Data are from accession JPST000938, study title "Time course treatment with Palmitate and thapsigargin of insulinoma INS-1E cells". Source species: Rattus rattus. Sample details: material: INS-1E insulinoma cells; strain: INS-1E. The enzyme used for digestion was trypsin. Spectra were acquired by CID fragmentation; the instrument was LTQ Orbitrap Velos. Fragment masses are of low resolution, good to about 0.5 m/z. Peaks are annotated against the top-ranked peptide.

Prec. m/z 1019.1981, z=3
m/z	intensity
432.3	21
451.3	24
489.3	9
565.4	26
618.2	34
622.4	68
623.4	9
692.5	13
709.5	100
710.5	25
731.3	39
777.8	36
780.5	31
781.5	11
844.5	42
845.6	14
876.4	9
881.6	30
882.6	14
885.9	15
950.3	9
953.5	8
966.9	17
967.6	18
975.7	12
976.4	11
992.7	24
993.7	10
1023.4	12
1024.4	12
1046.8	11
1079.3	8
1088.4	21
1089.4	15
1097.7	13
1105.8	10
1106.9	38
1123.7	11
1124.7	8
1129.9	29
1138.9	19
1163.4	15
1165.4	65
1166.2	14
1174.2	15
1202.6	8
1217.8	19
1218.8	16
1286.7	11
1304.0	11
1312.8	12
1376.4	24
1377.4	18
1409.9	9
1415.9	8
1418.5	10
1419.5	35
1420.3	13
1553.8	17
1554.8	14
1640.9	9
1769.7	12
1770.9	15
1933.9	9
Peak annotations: y1 +K[+304.2054] at 451.3, y2 +N at 565.4, y3 +G at 622.4, y4 +S at 709.5, y5 +A at 780.5, y6 +T at 881.6, y8 +IE at 1123.7, y9 +Y at 1286.7, y10 +E at 1415.9, y14 2+ at 1106.9, y15 2+ +L at 1163.4, y18 2+ +GEL at 1312.8, b3 +[+42.0106]-M[+15.9949]EL at 432.3, b4 +G at 489.3, b5 +E at 618.2, b6 +L at 731.3, b7 +L at 844.5, b10 +YNK[+304.2054] at 1553.8, b10 2+ at 777.8, b11 +S at 1640.9, b12 2+ +E at 885.9, b13 2+ +Y at 966.9, b15 2+ +IE at 1088.4, b16 2+ +T at 1138.9, b17 2+ +A at 1174.2, b18 2+ +S at 1217.8, y4-NH3 at 692.5, y14-H2O 2+ at 1097.7, b17-H2O 2+ at 1165.4, y3 iso1 at 623.4, y4 iso1 at 710.5, y5 iso1 at 781.5, b7 iso1 at 845.6, y6 iso1 at 882.6, y8 iso1 at 1124.7, b10 iso1 at 1554.8
Call: [+42.0106]-M[+15.9949]ELGELLYNK[+304.2054]SEYIETASGNK[+304.2054] - 99%
Modified residues: acetylation on the N-terminus, oxidation on M1, an iTRAQ 8-plex tag on K10 and an iTRAQ 8-plex tag on K21 | Share of listed intensity explained: 69% | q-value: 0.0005 | Residues the ladder does not order: M1-L3, Y8-K10, I14-E15